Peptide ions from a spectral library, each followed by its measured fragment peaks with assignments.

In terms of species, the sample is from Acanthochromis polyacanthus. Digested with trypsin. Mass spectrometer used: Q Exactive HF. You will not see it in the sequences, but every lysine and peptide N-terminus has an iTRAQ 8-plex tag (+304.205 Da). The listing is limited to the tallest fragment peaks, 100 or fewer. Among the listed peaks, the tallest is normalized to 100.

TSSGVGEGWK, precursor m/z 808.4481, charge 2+
peak(101.0881, 2);
peak(105.0951, 2);
peak(130.0656, 4);
peak(139.0864, 20);
peak(141.0928, 8);
peak(141.1035, 16);
peak(143.0997, 34);
peak(145.1100, 33);
peak(147.1081, 26);
peak(149.1165, 24);
peak(157.0969, 8);
peak(158.0818, 1);
peak(159.0916, 15) immonium W;
peak(159.1045, 4);
peak(160.0883, 5);
peak(161.1106, 10);
peak(162.0943, 2);
peak(163.0980, 8);
peak(163.1113, 2);
peak(165.1176, 7);
peak(166.1012, 2);
peak(169.0971, 2);
peak(175.1186, 2);
peak(184.0966, 2);
peak(187.1262, 2);
peak(188.1107, 9);
peak(188.1506, 2);
peak(192.1595, 1);
peak(200.1814, 2);
peak(201.1832, 100);
peak(203.1839, 18);
peak(205.1904, 35);
peak(213.2465, 2);
peak(215.1215, 2);
peak(219.1937, 69);
peak(221.1938, 11);
peak(223.2008, 28);
peak(233.1331, 2);
peak(251.1423, 4);
peak(305.2095, 21) intact tag;
peak(362.2275, 10);
peak(374.2325, 2);
peak(387.2450, 1);
peak(388.2433, 19);
peak(406.2573, 21) b1+;
peak(430.1921, 1);
peak(431.1971, 1);
peak(451.3160, 35) y1+;
peak(475.2802, 7) b2-H2O+;
peak(493.2900, 10) b2+;
peak(508.3383, 5);
peak(552.3259, 2) a3+;
peak(562.3173, 6) y8++;
peak(580.3238, 7) b3+;
peak(619.3348, 2) b4-H2O+;
peak(637.3367, 16) b4+;
peak(638.3677, 2);
peak(658.2928, 2);
peak(662.3010, 2);
peak(694.4167, 18) y3+;
peak(708.4172, 11) a5+;
peak(736.4115, 19) b5+;
peak(751.4000, 2);
peak(753.3918, 5);
peak(793.4265, 8) b6+;
peak(794.4415, 2);
peak(799.4348, 1) parent-H2O++;
peak(823.4613, 2) y4+;
peak(862.4834, 2) y5-H2O+;
peak(879.4805, 2);
peak(880.4800, 17) y5+;
peak(894.4882, 2);
peak(906.4276, 4);
peak(922.4792, 13) b7+;
peak(961.4995, 2) b8-H2O+;
peak(979.5119, 11) b8+;
peak(980.4999, 4);
peak(1007.4764, 2);
peak(1036.5679, 6) y7+;
peak(1123.6079, 7) y8+;
peak(1137.5780, 7) a9+;
peak(1147.5742, 1) b9-H2O+;
peak(1148.5823, 2) b9-H2O+ isotope;
peak(1165.5814, 9) b9+;
peak(1183.5961, 4);
peak(1210.6249, 11) y9+;
peak(1293.6625, 11);
peak(1310.6747, 7);
peak(1311.6818, 50);
peak(1379.7205, 3);
peak(1393.6777, 4);
peak(1394.7104, 2);
peak(1396.6898, 2);
peak(1397.7065, 9);
peak(1452.7361, 1);
peak(1453.7742, 4);
peak(1457.7688, 2);
peak(1467.7599, 5);
peak(1471.7872, 6);
peak(1475.7959, 2)
Posterior probability: 0.99

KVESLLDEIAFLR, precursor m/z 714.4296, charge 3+
peak(101.0876, 3);
peak(102.0553, 3) immonium E;
peak(110.0714, 9);
peak(112.0868, 4) immonium R-NH3;
peak(129.1020, 2);
peak(136.0756, 3);
peak(139.0865, 25);
peak(141.0920, 5);
peak(141.1024, 13);
peak(143.0998, 32);
peak(145.1099, 30);
peak(147.1077, 26);
peak(149.1165, 15);
peak(157.0970, 12);
peak(158.0919, 8) y1-NH3+;
peak(159.1036, 5);
peak(160.0878, 10);
peak(161.1104, 20);
peak(162.0944, 3);
peak(163.0976, 8);
peak(163.1114, 3);
peak(165.1175, 12);
peak(166.1012, 4);
peak(173.1292, 3) SL-CO internal;
peak(175.1189, 63) y1+;
peak(175.1355, 2);
peak(201.1235, 3) SL internal;
peak(201.1831, 100);
peak(203.1836, 15);
peak(205.1899, 44);
peak(214.0847, 3);
peak(219.1114, 3) AF internal;
peak(219.1934, 64);
peak(221.1938, 12);
peak(223.2014, 22);
peak(229.1184, 4) VE internal;
peak(233.1646, 3);
peak(271.1761, 13) y2-NH3+;
peak(288.2024, 9) y2+;
peak(304.2926, 3);
peak(305.2097, 19) intact tag;
peak(322.2345, 9);
peak(323.2181, 4);
peak(358.1614, 4) LDE internal;
peak(369.2577, 19) b1++;
peak(388.2870, 8);
peak(404.7930, 3);
peak(407.2303, 5);
peak(408.2154, 4);
peak(418.2416, 5) y3-NH3+;
peak(418.7911, 4) b2++;
peak(433.3036, 4);
peak(435.2690, 9) y3+;
peak(451.3141, 8);
peak(480.1914, 3);
peak(483.3136, 10) b3++;
peak(489.2804, 3) y4-NH3+;
peak(506.3099, 22) y4+;
peak(514.3622, 3);
peak(526.8286, 4) b4++;
peak(537.3381, 3);
peak(589.3931, 3);
peak(619.3923, 29) y5+;
peak(661.4210, 5);
peak(697.4341, 4) b7++;
peak(730.4301, 8) y6-H2O+;
peak(737.5115, 5) b1+;
peak(748.4348, 57) y6+;
peak(863.4609, 37) y7+;
peak(919.5427, 3);
peak(976.5474, 31) y8+;
peak(1089.6429, 15) y9+;
peak(1176.6609, 29) y10+;
peak(1305.7032, 25) y11+;
peak(1404.7628, 28) y12+;
peak(1405.7900, 23);
peak(1406.7661, 4);
peak(1532.8569, 5);
peak(1837.0312, 3) b11-NH3+
Posterior probability: 0.99